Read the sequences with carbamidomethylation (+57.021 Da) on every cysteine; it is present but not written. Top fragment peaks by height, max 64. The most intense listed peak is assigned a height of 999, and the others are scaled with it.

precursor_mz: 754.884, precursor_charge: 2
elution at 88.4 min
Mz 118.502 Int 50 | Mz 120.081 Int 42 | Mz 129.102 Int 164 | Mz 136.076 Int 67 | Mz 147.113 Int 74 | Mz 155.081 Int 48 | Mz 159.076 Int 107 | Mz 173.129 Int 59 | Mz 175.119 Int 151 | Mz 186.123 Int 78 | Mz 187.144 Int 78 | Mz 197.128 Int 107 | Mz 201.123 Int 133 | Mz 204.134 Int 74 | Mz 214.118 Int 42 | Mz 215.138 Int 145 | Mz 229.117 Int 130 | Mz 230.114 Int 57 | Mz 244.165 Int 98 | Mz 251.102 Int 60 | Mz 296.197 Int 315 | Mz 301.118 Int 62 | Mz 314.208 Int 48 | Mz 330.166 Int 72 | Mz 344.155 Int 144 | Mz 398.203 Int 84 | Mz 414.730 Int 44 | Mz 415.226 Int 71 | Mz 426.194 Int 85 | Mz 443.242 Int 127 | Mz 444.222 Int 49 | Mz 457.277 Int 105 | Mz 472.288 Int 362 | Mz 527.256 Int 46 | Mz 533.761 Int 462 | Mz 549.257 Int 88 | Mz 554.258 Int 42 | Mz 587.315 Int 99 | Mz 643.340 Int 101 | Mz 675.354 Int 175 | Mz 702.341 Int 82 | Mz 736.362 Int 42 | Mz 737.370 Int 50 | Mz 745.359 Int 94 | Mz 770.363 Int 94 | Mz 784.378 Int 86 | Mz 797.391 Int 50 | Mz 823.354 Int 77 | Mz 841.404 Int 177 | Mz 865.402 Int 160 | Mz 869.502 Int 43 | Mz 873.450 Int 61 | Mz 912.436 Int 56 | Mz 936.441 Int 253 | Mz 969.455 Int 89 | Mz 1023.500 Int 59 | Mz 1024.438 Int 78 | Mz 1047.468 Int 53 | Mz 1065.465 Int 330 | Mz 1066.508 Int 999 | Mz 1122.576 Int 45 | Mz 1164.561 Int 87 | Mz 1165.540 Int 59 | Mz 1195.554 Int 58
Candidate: LTVEPGAGPANT[+27.9949]EPK [probable, 85%] or something else [unlikely, 15%]
Modified residues: formylation on T12
Elemental formula: C65H105N17O24
Monoisotopic mass: 1507.7518 Da
Explained intensity: 42%
Bonds covered: 9 of 14
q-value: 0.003
Neutral mass: 1507.753 Da
Interpreted peaks:
m/z 129.102: y1-18
m/z 147.113: y1
m/z 187.144: a2
m/z 197.128: b2-18
m/z 215.138: b2
m/z 244.165: y2
m/z 296.197: b3-18
m/z 314.208: b3
m/z 330.166: internal-TVE
m/z 443.242: b4
m/z 533.761: y11^2
m/z 784.378: y7
m/z 841.404: y8
m/z 912.436: y9
m/z 969.455: y10
m/z 1066.508: y11
m/z 1195.554: y12

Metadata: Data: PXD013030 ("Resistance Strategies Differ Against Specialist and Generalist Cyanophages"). Experimental condition: organism: Synechococcus; treatment: cyanophage infection. The proteins had been digested by trypsin. MS/MS on Q Exactive, fragmentation by HCD.